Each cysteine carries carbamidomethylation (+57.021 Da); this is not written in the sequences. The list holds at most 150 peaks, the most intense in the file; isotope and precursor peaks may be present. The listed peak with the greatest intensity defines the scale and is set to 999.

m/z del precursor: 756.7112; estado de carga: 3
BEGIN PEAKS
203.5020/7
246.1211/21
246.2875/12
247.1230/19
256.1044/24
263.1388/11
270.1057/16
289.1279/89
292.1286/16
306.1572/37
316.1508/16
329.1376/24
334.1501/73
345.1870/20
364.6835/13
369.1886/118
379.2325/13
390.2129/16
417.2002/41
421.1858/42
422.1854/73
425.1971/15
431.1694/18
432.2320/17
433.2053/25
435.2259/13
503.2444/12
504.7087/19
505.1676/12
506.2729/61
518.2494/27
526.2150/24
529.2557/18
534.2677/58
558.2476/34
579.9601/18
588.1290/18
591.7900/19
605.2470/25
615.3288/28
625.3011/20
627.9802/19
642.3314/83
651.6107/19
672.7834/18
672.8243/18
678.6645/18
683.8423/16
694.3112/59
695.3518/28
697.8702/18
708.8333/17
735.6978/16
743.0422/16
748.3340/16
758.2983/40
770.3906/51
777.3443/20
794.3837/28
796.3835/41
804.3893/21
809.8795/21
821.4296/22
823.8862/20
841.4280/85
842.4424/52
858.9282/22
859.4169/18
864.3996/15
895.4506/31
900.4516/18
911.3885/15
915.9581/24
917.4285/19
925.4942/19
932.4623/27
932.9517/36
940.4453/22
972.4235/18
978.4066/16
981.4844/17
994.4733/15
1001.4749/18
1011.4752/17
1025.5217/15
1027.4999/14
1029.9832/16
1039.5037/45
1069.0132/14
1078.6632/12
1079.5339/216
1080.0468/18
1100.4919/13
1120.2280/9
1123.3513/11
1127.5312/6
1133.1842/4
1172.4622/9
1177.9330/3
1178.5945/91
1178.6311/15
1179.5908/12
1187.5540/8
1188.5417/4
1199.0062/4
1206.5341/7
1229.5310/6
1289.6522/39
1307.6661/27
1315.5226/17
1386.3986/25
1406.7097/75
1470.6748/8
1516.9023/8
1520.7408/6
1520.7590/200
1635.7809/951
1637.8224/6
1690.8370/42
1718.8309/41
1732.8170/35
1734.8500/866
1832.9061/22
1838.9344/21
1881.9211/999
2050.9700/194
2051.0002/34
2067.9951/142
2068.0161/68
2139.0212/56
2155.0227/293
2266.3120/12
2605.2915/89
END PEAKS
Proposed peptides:
#1 ISWFVN(deam)NVEVHTAQTQTHR 90%
#2 ISWFVNN(deam)VEVHTAQTQTHR 10%
Modified residues: deamidation on N6 | Formula: C100H150N30O31 | Share of listed intensity explained: 67% | Bonds covered: 12 of 18 | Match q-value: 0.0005 | Order not shown by the fragments: V8-E9, H11-T12, T15-R19
Peak annotations, taking the likeliest candidate:
b3-H2O: 369.1886
internal-SWF: 421.1858
a4: 506.2729
b4: 534.2677
b5-H2O: 615.3288
y5-NH3: 625.3011
y16 3+: 627.9802
y5: 642.3314
y12-NH3 2+: 695.3518
y6: 770.3906
y14-NH3 2+: 809.8795
y7: 841.4280
y15-H2O 2+: 858.9282
y15-NH3 2+: 859.4169
y16-H2O 2+: 932.4623
y16-NH3 2+: 932.9517
y18-H2O 2+: 1069.0132
y9: 1079.5339
y10: 1178.5945
y10 iso1: 1179.5908
y12: 1406.7097
y13: 1520.7590
y14: 1635.7809
y15: 1734.8500
y16: 1881.9211
y17-NH3: 2050.9700
y17: 2067.9951
y18: 2155.0227

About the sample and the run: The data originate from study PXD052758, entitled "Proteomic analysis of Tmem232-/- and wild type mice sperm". The sample under study is from Mus musculus. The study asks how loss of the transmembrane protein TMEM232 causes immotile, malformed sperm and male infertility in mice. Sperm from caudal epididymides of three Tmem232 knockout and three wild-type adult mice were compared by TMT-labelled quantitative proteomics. Recorded for this sample: material: sperm from caudal epididymis; time: 8 weeks old; multiplexed genotypes: Tmem232 knockout and wild type. Proteins were cut into peptides with trypsin. The mass spectrometer used for acquisition was timsTOF Pro. Multiply charged fragments may be listed at their singly charged m/z, since the data were charge-deconvoluted.